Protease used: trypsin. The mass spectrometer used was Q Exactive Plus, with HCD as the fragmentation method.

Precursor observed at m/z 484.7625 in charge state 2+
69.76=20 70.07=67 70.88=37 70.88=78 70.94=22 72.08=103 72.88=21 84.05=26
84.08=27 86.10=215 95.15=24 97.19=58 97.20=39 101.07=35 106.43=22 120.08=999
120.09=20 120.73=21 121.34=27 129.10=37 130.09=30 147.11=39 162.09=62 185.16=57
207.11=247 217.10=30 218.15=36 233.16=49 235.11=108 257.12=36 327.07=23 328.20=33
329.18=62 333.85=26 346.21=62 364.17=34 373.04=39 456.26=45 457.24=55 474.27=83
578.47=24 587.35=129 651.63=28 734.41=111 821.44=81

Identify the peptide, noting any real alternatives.
FSFIQQAK
Confidence: firm, 99%

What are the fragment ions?
120.08 immonium F; 207.11 a2; 86.10 immonium L/I; 587.35 y5; 734.41 y6; 235.11 b2; 474.27 y4; 821.44 y7; 329.18 y3-NH3; 346.21 y3; 457.24 y4-NH3; 147.11 y1; 129.10 y1-H2O; 257.12 QQ internal; 218.15 y2; 101.07 immonium Q; 364.17 b3-H2O; 328.20 y3-H2O; 130.09 y1-NH3; 217.10 b2-H2O; 84.08 immonium K-NH3; 84.05 immonium Q-NH3

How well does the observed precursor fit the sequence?
The theoretical m/z is 484.7636, which gives an error of -2.3 ppm.

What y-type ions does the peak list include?
y1, y2, y3, y4, y5, y6 and y7.